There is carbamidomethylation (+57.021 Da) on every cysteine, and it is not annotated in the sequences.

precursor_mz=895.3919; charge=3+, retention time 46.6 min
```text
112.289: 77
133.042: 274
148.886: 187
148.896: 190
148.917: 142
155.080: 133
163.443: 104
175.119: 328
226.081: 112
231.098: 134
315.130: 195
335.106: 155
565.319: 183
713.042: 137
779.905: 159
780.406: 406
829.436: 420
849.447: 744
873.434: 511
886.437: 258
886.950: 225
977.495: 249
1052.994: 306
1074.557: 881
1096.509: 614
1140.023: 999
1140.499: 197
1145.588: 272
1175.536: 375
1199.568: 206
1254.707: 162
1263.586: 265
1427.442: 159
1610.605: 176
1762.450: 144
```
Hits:
- SSCASSGCDDGRAEVAPGAPAETIYR (0.90)
PTMs: only the fixed ones
Intensity explained: 62%
Bond coverage: 11 of 25
Precursor neutral mass: 2683.154 Da
Order taken from the database: S1-C3, G7-D9, G11-V15, G18-A19, P20-Y25
Peak assignments: 133.042 immonium C(cam) | 155.080 internal PG | 175.119 y1 | 231.098 internal ET | 335.106 b3 | 829.436 y16²⁺ | 849.447 y7 | 886.950 y17²⁺ | 977.495 y9 | 1052.994 y20²⁺ | 1074.557 y10 | 1096.509 y21²⁺ | 1140.023 y22²⁺ | 1145.588 y11 | 1175.536 y23²⁺ | 1610.605 b16

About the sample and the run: The sample was taken from Toxoplasma gondii ME49. The study asks how formin 1 (FRM1) in Toxoplasma gondii is positioned at the parasite apex and regulated during the switch from intracellular replication to motility. Proteins bound to beads, likely co-purifying with FRM1, were identified by mass spectrometry; this revealed a complex with a protein methyltransferase. Protein digestion was performed with trypsin. Spectrometer: Orbitrap Eclipse.